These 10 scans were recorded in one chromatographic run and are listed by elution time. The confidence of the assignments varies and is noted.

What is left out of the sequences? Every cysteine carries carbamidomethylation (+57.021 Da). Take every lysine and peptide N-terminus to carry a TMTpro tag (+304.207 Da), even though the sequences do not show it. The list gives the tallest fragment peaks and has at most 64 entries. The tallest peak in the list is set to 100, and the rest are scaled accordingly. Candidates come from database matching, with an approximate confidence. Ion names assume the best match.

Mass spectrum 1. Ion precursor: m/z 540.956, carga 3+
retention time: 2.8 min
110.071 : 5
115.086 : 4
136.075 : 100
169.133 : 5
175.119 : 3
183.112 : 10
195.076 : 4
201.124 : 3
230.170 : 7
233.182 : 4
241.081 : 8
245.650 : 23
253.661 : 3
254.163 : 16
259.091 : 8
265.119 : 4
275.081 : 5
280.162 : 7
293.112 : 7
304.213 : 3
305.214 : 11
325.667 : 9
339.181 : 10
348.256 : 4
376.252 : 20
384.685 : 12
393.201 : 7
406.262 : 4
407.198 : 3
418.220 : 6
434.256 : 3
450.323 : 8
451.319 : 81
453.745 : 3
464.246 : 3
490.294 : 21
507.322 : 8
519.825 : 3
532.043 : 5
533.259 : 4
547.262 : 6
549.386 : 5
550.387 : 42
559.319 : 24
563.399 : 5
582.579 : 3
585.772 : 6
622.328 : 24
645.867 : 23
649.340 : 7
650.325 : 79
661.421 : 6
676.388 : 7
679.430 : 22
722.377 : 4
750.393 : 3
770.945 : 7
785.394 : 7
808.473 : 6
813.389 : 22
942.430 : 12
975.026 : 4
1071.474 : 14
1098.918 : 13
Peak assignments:
y1 +K	451.32
y2 +V	550.39
y3 +E	679.43
y4 +E	808.47
b1 +A	376.25
b2 +N	490.29
b3 +C	650.33
b4 +Y	813.39
b5 +E	942.43
b6 +E	1071.47
y3-H2O	661.42
a1	348.26
a3	622.33
a4	785.39
int(EE-H2O)	241.08
int(EE)	259.09
int(YE-CO)	265.12
int(NC)	275.08
int(YE)	293.11
immonium Y	136.08
cleaved tag	305.21
Peptide candidates:
#1 ANCYEEVK (0.99)
Matched intensity: 63%; Bond coverage: 7 of 7; From protein: Cofilin-1 (CFL1, P23528); Precursor neutral mass: 1619.846 Da; Stretches of unproven order: none

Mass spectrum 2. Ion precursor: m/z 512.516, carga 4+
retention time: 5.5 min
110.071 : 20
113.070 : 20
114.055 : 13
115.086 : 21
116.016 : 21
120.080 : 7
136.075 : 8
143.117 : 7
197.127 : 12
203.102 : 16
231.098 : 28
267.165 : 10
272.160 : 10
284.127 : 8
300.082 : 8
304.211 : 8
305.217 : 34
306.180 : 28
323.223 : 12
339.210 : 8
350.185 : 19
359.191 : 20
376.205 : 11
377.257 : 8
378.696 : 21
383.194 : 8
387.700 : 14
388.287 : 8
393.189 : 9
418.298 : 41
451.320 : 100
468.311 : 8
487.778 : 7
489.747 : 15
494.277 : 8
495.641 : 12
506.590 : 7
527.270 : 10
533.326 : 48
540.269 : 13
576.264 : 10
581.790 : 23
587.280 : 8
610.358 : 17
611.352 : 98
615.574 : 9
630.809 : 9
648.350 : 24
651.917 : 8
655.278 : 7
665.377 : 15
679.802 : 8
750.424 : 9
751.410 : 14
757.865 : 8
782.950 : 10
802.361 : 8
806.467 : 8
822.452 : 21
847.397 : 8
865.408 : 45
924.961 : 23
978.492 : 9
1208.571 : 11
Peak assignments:
y1 +K	451.32
y2 +C	611.35
y2++	306.18
b1 +L	418.30
b2 +D	533.33
b3 +D	648.35
b5 +CG	865.41
b6 +L	978.49
b8 +TE	1208.57
y3-NH3	750.42
b5-H2O	847.40
int(GLT)	272.16
cleaved tag	305.22
Peptide candidates:
#1 LDDCGLTEARCK as its M+1 isotope (0.90)
Matched intensity: 42%; Bond coverage: 8 of 11; From protein: Ribonuclease inhibitor (RNH1, P13489); Precursor neutral mass: 2046.035 Da (M+1 peak); Stretches of unproven order: C4-G5, T7-E8, A9-R10

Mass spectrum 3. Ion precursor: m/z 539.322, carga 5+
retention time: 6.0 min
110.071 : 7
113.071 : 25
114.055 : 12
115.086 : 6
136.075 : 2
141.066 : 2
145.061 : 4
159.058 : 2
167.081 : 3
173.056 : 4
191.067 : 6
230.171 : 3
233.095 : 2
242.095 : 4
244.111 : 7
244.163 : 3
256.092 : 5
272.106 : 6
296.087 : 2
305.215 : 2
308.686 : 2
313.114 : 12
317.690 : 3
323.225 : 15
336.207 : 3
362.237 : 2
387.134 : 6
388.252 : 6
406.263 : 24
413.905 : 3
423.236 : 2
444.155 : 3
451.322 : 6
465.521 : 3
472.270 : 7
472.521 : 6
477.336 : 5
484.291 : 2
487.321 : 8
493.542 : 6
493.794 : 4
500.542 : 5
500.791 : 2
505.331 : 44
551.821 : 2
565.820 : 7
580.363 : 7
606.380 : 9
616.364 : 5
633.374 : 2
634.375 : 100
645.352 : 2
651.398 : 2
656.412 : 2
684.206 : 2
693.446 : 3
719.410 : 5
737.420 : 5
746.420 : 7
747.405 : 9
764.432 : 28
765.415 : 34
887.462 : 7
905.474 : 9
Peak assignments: nothing assigned
Peptide candidates: none found
Precursor neutral mass: 2691.574 Da

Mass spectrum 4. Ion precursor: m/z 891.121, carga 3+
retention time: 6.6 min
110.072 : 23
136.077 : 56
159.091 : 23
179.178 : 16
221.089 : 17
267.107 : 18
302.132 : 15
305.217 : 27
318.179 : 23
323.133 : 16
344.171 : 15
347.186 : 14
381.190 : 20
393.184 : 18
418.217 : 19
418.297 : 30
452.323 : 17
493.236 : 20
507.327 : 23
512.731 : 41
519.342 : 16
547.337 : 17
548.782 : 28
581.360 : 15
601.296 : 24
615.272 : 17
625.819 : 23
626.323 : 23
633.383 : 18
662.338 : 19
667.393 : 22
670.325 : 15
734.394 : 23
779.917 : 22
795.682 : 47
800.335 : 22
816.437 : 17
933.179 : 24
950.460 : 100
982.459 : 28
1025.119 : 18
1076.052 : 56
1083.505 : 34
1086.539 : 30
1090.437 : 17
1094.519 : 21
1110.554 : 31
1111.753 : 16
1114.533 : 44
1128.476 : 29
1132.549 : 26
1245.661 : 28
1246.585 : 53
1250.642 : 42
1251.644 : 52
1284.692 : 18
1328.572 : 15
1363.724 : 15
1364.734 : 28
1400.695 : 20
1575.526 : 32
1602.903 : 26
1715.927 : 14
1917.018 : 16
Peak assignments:
y3 +SEK	667.39
y6++ +EHY	548.78
y8 +PG	1250.64
y8++	625.82
y9 +L	1363.72
b1 +I	418.30
b2 +E	547.34
b5 +QCD	950.46
a2	519.34
immonium H	110.07
immonium Y	136.08
y8++ 13C	626.32
y8 13C	1251.64
y9 13C	1364.73
Peptide candidates:
#1 IEQCDYPPLPGEHYSEK as its M+1 isotope (0.55)
#2 anything else (0.45)
Precursor neutral mass: 2670.341 Da (M+1 peak)

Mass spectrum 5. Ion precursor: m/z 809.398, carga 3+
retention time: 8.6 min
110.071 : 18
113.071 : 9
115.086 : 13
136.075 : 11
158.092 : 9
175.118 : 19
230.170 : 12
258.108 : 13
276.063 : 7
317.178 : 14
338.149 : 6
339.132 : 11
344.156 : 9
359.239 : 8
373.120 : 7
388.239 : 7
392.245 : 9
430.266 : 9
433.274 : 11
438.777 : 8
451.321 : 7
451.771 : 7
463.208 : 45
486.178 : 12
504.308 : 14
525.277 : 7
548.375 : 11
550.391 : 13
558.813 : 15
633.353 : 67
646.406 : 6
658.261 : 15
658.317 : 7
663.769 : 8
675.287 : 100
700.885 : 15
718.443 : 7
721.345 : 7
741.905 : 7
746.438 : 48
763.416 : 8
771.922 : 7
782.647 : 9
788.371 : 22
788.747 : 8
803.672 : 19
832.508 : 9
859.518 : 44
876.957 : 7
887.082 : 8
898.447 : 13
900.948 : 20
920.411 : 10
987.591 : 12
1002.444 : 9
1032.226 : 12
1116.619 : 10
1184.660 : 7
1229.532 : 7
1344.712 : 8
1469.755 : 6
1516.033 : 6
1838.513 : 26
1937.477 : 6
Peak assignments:
y1 +R	175.12
y3 +CQ	463.21
y5 +PD	675.29
y5++	338.15
y6 +I	788.37
b1 +Q	433.27
b2 +A	504.31
b3 +E	633.35
b4 +I	746.44
b5 +L	859.52
b6 +Q	987.59
b7 +E	1116.62
y1-NH3	158.09
y5-NH3	658.26
y8-CH4SO	1002.44
a4	718.44
int(QE)	258.11
int(DC)	276.06
int(PDC)	373.12
Peptide candidates:
#1 QAEILQESRM(ox)MIPDCQR as its M+1 isotope (0.55)
#2 QAEILQESRMM(ox)IPDCQR as its M+1 isotope (0.30)
#3 QAEILQ(deam)ESRM(ox)MIPDCQR (0.05)
From protein: Tubulin-specific chaperone A (TBCA, O75347); Precursor neutral mass: 2425.172 Da (M+1 peak)

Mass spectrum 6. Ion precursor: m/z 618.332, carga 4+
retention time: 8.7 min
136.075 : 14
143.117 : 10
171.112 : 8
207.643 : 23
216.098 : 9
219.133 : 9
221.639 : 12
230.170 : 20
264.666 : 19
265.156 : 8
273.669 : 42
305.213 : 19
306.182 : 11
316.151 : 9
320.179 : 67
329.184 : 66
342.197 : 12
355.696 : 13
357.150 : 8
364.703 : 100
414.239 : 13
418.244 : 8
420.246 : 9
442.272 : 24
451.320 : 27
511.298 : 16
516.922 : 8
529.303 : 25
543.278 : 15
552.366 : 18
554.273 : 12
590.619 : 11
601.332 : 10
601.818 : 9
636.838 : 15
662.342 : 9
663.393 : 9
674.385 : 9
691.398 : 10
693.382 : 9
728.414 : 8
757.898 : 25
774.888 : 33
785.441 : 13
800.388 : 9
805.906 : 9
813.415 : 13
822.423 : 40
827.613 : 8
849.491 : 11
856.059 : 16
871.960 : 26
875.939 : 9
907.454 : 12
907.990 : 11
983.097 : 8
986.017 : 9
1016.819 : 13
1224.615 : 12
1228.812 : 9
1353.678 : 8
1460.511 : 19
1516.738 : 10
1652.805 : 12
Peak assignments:
y1 +K	451.32
y2 +T	552.37
y7++	601.33
y8++ +A	636.84
y9++ +L	693.38
y10++ +E	757.90
y11++ +E	822.42
y12++ +V	871.96
b1 +H	442.27
b1++	221.64
b2 +S	529.30
b2++	265.16
b3++ +Q	329.18
b4++ +A	364.70
b5++ +V	414.24
b7++ +EE	543.28
y3-NH3	663.39
y11-H2O++	813.42
b2-H2O	511.30
b3-H2O++	320.18
b4-H2O++	355.70
int(AV-CO)	143.12
int(AV)	171.11
int(SQ)	216.10
cleaved tag	305.21
Peptide candidates:
#1 HSQAVEELAEQLEQTK, carrying a sodium ion in place of a proton (+21.982 Da) at an undetermined site (0.90)
From protein: Myosin-9 (MYH9, P35579); Precursor neutral mass: 2469.299 Da

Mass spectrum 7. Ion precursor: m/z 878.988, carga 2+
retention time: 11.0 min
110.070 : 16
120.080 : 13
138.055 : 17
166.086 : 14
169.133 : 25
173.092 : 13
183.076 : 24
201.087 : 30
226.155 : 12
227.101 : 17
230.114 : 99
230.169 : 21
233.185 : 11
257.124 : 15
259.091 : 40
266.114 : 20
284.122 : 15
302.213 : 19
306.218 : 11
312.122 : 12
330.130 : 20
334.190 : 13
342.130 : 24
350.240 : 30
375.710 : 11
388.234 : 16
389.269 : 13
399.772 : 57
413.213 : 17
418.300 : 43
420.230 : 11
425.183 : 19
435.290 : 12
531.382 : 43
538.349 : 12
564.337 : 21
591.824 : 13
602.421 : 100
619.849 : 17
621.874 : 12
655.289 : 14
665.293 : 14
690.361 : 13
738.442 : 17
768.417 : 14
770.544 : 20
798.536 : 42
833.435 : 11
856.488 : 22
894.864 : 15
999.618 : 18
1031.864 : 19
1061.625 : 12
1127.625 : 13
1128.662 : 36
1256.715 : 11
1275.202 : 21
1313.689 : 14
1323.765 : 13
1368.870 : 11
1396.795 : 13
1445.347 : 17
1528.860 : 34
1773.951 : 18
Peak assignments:
y2 +PN	230.11
b1 +L	418.30
b2 +I	531.38
b3 +A	602.42
b5 +PV	798.54
b9	1256.72
a5	770.54
int(AEE-H2O)	312.12
int(AEE)	330.13
Peptide candidates:
#1 LIAPVAEEEATVPN (0.70)
#2 anything else (0.30)
Precursor neutral mass: 1755.961 Da

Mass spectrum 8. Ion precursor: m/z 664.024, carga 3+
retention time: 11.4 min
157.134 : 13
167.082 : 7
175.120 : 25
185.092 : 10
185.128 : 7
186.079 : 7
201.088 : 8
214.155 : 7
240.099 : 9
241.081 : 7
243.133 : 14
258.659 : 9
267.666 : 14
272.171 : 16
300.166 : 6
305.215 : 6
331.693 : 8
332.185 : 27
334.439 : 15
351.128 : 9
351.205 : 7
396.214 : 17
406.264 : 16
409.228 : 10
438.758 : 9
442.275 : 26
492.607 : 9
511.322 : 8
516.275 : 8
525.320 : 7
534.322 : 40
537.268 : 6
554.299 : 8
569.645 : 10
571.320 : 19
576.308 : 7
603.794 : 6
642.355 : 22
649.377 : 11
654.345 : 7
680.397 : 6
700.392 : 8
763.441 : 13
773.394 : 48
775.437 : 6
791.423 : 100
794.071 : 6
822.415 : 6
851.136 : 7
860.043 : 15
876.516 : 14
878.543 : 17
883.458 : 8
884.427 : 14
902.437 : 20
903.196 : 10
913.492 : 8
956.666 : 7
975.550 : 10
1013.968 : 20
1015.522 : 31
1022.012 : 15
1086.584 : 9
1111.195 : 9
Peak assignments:
y1 +R	175.12
y4 +LT(-h2o)A	442.28
y5 +E	571.32
y6 +A	642.36
y7 +M	773.39
y8 +E	902.44
y9 +L	1015.52
b1 +T	406.26
b2 +Q	534.32
b4 +EQ	791.42
b6 +LA	975.55
y5-NH3	554.30
y8-H2O	884.43
int(LA-CO)	157.13
int(LA)	185.13
int(AE)	201.09
int(LE)	243.13
cleaved tag	305.22
Peptide candidates:
#1 TQEQLALEMAELT(-h2o)AR (0.85)
#2 anything else (0.15)
Matched intensity: 48%; Bond coverage: 10 of 14; From protein: Moesin (MSN, P26038); Precursor neutral mass: 1989.050 Da; Stretches of unproven order: E3-Q4, L5-A6, L12-A14

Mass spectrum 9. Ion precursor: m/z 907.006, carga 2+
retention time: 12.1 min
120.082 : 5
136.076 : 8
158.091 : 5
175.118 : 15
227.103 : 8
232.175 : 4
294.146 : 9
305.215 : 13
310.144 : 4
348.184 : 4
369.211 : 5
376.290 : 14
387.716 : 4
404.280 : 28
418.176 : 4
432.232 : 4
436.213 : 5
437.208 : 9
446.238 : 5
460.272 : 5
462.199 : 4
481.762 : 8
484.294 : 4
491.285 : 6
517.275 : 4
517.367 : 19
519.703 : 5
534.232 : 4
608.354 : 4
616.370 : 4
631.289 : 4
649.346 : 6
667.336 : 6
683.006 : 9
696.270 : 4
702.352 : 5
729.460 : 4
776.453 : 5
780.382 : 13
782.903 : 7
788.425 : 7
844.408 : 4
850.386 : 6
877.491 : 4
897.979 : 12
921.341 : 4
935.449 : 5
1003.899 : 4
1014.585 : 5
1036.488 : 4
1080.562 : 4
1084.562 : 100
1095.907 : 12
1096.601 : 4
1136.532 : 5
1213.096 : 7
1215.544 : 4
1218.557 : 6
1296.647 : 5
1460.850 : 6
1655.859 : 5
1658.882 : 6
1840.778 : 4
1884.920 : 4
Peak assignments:
y1 +R	175.12
y4 +VGD	446.24
y5 +A	517.28
y10	1084.56
y12 +PD	1296.65
b1 +V	404.28
b2 +L	517.37
b4 +PD	729.46
y1-NH3	158.09
a1	376.29
cleaved tag	305.22
Peptide candidates:
#1 VLPDPEVLEAVGDR (0.70)
#2 anything else (0.30)
Precursor neutral mass: 1811.997 Da

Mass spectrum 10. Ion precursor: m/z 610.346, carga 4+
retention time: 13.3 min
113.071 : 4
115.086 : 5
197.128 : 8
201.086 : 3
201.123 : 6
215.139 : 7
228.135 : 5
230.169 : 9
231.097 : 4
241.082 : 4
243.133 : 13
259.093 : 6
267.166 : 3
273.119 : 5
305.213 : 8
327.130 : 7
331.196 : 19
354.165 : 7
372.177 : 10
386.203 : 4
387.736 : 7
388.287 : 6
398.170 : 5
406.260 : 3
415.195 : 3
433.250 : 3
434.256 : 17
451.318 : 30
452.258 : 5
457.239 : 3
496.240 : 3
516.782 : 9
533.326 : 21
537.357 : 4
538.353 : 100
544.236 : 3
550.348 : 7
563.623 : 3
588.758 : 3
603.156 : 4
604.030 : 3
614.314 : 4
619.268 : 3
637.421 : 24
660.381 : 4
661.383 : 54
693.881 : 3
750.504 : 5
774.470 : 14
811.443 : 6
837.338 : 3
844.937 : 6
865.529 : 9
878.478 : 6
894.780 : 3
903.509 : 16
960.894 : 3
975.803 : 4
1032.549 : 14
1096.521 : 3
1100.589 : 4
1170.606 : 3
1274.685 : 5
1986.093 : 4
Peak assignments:
y1 +K	451.32
y2 +S	538.35
y3 +V	637.42
y4 +L	750.50
y5 +D	865.53
b1 +E	434.26
b2 +V	533.33
b3 +Q	661.38
b4 +L	774.47
b5 +E	903.51
b6 +E	1032.55
b8 +LE	1274.69
y15-H2O	1986.09
a1	406.26
int(EA)	201.09
int(LE-CO)	215.14
int(VQ)	228.14
int(EE-CO)	231.10
int(EE-H2O)	241.08
int(LE)	243.13
int(EE)	259.09
int(LEE-H2O)	354.17
int(LEE)	372.18
cleaved tag	305.21
Peptide candidates:
#1 EVQLEELEAARDLVSK as its M+1 isotope (0.90)
Matched intensity: 66%; Bond coverage: 12 of 15; From protein: Galactokinase (GALK1, P51570); Precursor neutral mass: 2437.355 Da (M+1 peak); Stretches of unproven order: L7-E8, A9-R11

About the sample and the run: Biological source: Homo sapiens. Recorded for this sample: run type: fraction series; material: spinal cord tissue; extract: high-pH reversed-phase peptide fraction; fraction: 60. Digestion of the proteins employed trypsin. Spectra were recorded on Orbitrap Astral using HCD fragmentation.